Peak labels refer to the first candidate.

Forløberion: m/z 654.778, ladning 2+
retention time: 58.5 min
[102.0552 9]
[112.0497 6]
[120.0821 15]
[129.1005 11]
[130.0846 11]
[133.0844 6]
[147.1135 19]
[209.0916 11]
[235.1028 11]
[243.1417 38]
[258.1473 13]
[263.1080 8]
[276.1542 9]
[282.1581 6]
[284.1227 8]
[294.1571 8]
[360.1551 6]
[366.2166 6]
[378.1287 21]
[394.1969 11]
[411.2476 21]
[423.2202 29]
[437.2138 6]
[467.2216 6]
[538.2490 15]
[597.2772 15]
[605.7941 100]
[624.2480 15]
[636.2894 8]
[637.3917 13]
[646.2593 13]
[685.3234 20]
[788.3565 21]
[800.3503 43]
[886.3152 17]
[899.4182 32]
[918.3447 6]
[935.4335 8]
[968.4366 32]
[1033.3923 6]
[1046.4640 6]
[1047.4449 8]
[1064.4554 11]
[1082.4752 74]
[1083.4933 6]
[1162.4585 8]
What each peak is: y1 +K at 147.11, y2 +E at 276.15, y3 +F at 423.22, y4 +D at 538.25, y5 +F at 685.32, y6 +D at 800.35, y7 +V at 899.42, b2 +KN at 243.14, b5 +S(ph)VD at 624.25, b8 +FDF at 1033.39, b9 +E at 1162.46, y1-NH3 at 130.08, y2-H2O at 258.15, y8-H3PO4 at 968.44, y9-H3PO4 at 1082.48, b7-H3PO4 at 788.36, b8-H3PO4 at 935.43, b9-H3PO4 at 1064.46, precursor-H3PO4 2+ at 605.79, precursor-NH3 2+ at 646.26, DFD internal at 378.13, Imm-E at 102.06, Imm-F at 120.08
Possible identities: {"KNS(ph)VDFDFEK": 0.99}
Formula: C55H82N13O22P
Bond coverage: 8 of 9
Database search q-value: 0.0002
Measured neutral mass: 1307.541 Da
Order not fixed by the main ion series: K1-N2

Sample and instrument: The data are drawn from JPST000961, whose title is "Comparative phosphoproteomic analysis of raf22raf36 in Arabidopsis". The sample was obtained from Arabidopsis thaliana. Proteolysis was carried out with trypsin. Spectrometer: TripleTOF 5600.